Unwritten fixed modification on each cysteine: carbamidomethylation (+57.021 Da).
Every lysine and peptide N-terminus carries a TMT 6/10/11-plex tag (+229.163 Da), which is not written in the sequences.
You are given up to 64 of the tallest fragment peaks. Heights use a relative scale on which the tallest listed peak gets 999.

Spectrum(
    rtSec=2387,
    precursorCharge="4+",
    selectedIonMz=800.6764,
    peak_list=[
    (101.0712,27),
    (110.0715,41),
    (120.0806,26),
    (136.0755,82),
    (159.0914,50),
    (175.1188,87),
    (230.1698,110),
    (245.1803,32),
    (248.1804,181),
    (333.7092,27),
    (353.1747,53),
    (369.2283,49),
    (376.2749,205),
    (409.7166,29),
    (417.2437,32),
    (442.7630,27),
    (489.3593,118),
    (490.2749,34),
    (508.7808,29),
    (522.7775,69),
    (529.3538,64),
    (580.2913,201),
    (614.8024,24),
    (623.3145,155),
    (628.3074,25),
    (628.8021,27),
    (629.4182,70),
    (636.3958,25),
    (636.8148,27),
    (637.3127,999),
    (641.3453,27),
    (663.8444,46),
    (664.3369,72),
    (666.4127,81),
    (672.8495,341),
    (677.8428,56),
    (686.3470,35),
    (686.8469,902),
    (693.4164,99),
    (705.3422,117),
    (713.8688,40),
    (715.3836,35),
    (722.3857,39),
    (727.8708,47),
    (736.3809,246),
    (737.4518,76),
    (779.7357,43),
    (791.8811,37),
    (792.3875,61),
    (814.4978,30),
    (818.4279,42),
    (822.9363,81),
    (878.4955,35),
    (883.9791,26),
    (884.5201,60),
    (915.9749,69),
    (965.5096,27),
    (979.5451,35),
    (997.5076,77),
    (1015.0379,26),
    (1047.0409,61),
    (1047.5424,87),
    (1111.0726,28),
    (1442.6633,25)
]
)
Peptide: AAGM(ox)ELPDKQEWYVQTGQGM(ox)LK (confident, 99%)
Modifications: oxidation on M4 and oxidation on M20 | Precursor error: +3.2 ppm | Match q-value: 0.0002 | Protein match: Tungsten ABC transporter substrate-binding protein (DQK91_04890, A0A6P1ZKL6) | Protein positions: 157-178 | Species: Oceanidesulfovibrio marinus | Precursor neutral mass: 3198.676 Da
Peak identities: Imm-Q = 101.0712 | Imm-Y = 136.0755 | Imm-W = 159.0914 | cleaved tag = 230.1698 | y2^2 = 245.1803 | y1 = 376.2749 | y2 = 489.3593 | y7^2 = 490.2749 | y4-CH4SO = 629.4182 | y3 = 636.3958 | b5-CH4SO = 641.3453 | y4 = 693.4164 | b5 = 705.3422 | y6-CH4SO = 814.4978 | b6 = 818.4279 | b11^2 = 822.9363 | y6 = 878.4955 | b12^2 = 915.9749 | y7 = 979.5451 | b13^2 = 997.5076 | b14^2 = 1047.0409 | b14^2 13C = 1047.5424 | b15^2 = 1111.0726

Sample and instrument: The sample was taken from Oceanidesulfovibrio marinus. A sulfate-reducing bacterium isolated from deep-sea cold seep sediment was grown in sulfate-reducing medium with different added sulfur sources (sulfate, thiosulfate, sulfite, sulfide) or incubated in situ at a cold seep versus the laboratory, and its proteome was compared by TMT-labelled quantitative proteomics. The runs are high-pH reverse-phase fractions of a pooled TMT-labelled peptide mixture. The sample: run type: fraction series; strain: CS1; material: cells. Digest: trypsin. Precursors were fragmented using HCD; instrument: Q Exactive Plus.